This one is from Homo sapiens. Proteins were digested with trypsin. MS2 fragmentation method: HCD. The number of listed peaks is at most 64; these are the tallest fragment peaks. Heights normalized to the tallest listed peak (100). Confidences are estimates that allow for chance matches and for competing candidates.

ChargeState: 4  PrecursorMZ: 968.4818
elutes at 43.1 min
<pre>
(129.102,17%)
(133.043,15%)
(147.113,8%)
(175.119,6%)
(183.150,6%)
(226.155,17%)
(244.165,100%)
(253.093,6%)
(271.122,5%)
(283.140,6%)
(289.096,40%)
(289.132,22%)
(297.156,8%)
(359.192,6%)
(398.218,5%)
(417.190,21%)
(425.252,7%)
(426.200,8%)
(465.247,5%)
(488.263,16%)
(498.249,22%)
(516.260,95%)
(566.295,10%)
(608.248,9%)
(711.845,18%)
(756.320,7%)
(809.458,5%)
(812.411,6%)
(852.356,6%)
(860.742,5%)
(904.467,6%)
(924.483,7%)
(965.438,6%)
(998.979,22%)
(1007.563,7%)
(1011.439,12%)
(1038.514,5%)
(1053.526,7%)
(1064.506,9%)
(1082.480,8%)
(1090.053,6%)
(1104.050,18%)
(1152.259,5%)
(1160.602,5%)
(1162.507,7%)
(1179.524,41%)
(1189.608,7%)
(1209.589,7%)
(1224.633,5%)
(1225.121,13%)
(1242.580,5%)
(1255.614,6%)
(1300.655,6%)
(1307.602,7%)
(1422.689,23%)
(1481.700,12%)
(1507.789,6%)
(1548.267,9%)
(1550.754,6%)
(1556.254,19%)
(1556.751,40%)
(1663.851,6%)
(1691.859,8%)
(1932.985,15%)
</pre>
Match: GAC[+57.0215]KVPAQESQDVSGSRPAAPLIGAPANSEDTHLVDPK at M+1
Probability correct: 90%
Formula: C163H265N49O58S | Share of listed intensity explained: 65% | Backbone bonds with an ion: 14 of 37 | Protein match: Cyclin-dependent kinase inhibitor 1B (CDKN1B, P46527) | Residues: 97-134 | Taxon: Homo sapiens | Observed mass: 3869.898 Da (M+1 peak)
Annotation: 129.102 y1-H2O, 133.043 C(cam) immonium, 147.113 y1, 226.155 y2-H2O, 244.165 y2, 283.140 PAN internal, 289.096 b3, 289.132 C[+57.0215]K internal, 297.156 PAQ internal, 359.192 y3, 398.218 GSRP internal, 417.190 b4, 426.200 PAQE internal, 465.247 HLVD internal, 488.263 a5, 498.249 b5-H2O, 516.260 b5, 711.845 y13^2+, 809.458 y7, 812.411 b8, 924.483 y8, 998.979 b20^2+, 1011.439 b10-NH3, 1038.514 b21-H2O^2+, 1053.526 y9, 1104.050 b22^2+, 1160.602 b23^2+, 1209.589 b36^3+, 1224.633 b25^2+, 1307.602 y12-H2O, 1422.689 y13, 1550.754 y15, 1663.851 y16